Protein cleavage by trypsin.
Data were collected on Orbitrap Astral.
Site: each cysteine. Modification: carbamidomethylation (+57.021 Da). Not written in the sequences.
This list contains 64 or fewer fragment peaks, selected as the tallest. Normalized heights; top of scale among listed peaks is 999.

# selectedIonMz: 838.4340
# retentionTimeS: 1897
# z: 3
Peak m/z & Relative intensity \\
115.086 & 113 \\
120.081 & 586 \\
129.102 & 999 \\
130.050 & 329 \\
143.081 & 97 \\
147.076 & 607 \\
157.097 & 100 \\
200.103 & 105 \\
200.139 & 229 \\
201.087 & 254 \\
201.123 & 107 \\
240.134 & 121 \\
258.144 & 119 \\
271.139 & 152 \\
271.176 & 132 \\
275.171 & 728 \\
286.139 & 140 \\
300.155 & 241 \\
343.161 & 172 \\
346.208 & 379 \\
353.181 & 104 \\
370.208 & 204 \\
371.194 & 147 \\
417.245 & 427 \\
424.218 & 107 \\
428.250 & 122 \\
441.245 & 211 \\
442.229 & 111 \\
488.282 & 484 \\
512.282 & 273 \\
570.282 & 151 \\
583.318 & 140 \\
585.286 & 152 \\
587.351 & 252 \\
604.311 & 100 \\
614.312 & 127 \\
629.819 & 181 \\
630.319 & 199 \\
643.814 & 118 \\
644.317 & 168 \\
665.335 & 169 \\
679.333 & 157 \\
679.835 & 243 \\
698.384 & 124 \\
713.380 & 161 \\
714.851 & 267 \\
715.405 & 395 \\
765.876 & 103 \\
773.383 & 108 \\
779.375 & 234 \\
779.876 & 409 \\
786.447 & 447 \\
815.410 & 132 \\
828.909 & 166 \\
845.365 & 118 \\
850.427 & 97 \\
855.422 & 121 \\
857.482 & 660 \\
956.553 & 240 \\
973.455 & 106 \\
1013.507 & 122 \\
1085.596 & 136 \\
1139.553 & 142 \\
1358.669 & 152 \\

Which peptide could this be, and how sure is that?
VGEGIEKPVDDFAAEVAAQVAAAKQ, probability 99%

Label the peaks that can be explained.
115.086 -> int. AA-CO; 120.081 -> Imm-F; 129.102 -> a2; 130.050 -> y1-NH3; 143.081 -> int. AA; 147.076 -> y1; 157.097 -> b2; 200.103 -> int. AQ; 200.139 -> int. AK; 201.087 -> int. AE; 258.144 -> a3; 271.139 -> int. AAQ; 271.176 -> int. AAK; 275.171 -> y2; 286.139 -> b3; 300.155 -> int. EGI; 343.161 -> b4; 346.208 -> y3; 370.208 -> int. VAAQ; 371.194 -> int. AAEV; 417.245 -> y4; 428.250 -> int. GIEK; 488.282 -> y5; 570.282 -> b11++; 585.286 -> b6; 587.351 -> y6; 643.814 -> b12++; 644.317 -> b12++ M+1; 679.333 -> b13++; 679.835 -> b13++ M+1; 698.384 -> y7-NH3; 713.380 -> b7; 714.851 -> b14++; 715.405 -> y7; 779.375 -> b15++; 779.876 -> b15++ M+1; 786.447 -> y8; 828.909 -> b16++; 855.422 -> b17-H2O++; 857.482 -> y9; 956.553 -> y10; 1013.507 -> b20++; 1085.596 -> y11; 1139.553 -> b11

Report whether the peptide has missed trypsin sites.
1 altogether: after K24.

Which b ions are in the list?
b2, b3, b4, b6, b7, b11, b12, b13, b14, b15, b16 and b20.

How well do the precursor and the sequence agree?
The m/z should be 838.4343 in theory, so the error is -0.3 ppm.

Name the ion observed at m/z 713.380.
At m/z 713.380: b7, corresponding to the first 7 residues (VGEGIEK), charge 1+.